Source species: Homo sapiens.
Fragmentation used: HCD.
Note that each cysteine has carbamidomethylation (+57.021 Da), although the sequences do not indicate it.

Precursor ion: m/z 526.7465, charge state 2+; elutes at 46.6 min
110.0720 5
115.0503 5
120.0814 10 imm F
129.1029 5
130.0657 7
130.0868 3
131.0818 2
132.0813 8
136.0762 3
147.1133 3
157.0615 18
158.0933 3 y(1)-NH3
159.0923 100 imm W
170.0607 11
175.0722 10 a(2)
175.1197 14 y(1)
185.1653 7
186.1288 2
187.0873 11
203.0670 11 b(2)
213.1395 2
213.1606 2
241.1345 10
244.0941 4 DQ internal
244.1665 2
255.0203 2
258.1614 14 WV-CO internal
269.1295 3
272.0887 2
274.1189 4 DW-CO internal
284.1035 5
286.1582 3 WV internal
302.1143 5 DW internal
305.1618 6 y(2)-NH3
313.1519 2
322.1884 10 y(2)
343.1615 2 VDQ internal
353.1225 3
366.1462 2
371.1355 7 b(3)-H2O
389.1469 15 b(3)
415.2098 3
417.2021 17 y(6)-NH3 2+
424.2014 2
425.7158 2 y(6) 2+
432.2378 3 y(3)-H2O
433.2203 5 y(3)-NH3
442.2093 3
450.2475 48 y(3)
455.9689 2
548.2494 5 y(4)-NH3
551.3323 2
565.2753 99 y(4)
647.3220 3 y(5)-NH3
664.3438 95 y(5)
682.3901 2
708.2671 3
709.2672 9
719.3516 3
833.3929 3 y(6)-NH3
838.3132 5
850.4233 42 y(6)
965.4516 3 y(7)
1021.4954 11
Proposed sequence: SDWVDQFR (confident)
Mass error: +5.8 ppm | Protein: C-Jun-amino-terminal kinase-interacting protein 1 (MAPK8IP1, Q9UQF2) | Residues: 561-568 | Protein's organism: Homo sapiens | Measured neutral mass: 1051.478 Da | Order taken from the database: none